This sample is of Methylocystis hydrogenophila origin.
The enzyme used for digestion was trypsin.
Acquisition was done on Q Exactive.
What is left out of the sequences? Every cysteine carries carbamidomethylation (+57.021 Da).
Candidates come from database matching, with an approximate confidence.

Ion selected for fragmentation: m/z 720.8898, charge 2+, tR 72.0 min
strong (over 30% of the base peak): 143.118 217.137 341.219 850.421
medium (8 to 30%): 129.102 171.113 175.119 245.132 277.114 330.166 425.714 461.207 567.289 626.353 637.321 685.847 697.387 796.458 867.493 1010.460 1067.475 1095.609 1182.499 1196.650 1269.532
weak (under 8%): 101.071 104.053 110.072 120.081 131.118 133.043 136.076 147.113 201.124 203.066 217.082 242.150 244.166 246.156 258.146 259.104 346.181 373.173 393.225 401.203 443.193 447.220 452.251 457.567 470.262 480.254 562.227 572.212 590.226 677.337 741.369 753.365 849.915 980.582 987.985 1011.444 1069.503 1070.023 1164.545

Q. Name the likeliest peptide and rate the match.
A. MITDIAVAGVEPPK, probability 0.99

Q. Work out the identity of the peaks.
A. a2 (217.137), y3 (341.219), int(AV-28) (143.118), y9 (867.493), y12 (1196.650), b2 (245.132), int(AV) (171.113), y7 (697.387), y8 (796.458), b4 (461.207), y6 (626.353), int(ITD) (330.166), y1-18 (129.102), y11 (1095.609), imm M (104.053), y10 (980.582), int(TDIA) (401.203), y2 (244.166), int(AVA) (242.150), y4 (470.262), b3 (346.181), int(TD) (217.082), y1 (147.113), y4-18 (452.251), b4-18 (443.193)